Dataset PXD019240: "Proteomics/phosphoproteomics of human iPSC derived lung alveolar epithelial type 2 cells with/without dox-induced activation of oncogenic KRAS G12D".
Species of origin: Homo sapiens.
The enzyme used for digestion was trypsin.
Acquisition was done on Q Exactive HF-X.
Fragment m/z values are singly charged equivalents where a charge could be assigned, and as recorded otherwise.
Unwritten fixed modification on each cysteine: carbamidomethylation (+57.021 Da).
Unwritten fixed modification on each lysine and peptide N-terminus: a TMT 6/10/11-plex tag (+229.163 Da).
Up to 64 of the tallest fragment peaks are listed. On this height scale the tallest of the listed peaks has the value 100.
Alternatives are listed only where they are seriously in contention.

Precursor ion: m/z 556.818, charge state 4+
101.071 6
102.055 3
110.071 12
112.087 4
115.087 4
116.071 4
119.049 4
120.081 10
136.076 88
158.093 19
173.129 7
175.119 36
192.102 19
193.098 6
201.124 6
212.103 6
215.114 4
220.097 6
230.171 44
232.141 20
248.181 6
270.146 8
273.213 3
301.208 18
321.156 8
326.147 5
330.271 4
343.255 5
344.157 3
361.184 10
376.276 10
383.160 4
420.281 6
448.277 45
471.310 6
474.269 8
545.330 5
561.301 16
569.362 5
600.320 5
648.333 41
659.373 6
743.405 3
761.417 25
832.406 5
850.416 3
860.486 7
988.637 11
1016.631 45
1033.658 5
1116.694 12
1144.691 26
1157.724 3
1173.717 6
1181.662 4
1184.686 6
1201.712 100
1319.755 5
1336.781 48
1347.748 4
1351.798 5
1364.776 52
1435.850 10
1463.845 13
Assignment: AFPNKQGYVLSSIEGR, very high
Modified residues: only the fixed ones
Elemental formula: C95[13C]8H164N24[15N]2O28
Calculated monoisotopic mass: 2223.2417 Da
Matched intensity: 84%
Backbone bonds with an ion: 15 of 15
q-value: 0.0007
Taxon: Homo sapiens
Precursor neutral mass: 2223.243 Da
Order taken from the database: none
Fragment ions: b7 (1201.712); Imm-Y (136.076); b8 (1364.776); a8 (1336.781); b5 (1016.631); b2 (448.277); whole tag (230.171); y6 (648.333); y1 (175.119); b6 (1144.691); y7 (761.417); y2 (232.141); y1-17 (158.093); b1 (301.208); y5 (561.301); b9 (1463.845); a6 (1116.694); a5 (988.637); Imm-F (120.081); y3 (361.184); a9 (1435.850); y4 (474.269); LS-28 internal (173.129); y8 (860.486); b4 (659.373); PN internal (212.103); a7 (1173.717); a2 (420.281); LS internal (201.124); b7-17 (1184.686); Imm-Q (101.071); PNK internal (569.362); b3 (545.330); Imm-R-17 (112.087); y2-17 (215.114); b8-17 (1347.748); a1 (273.213); Imm-E (102.055); y7-18 (743.405); y3-17 (344.157)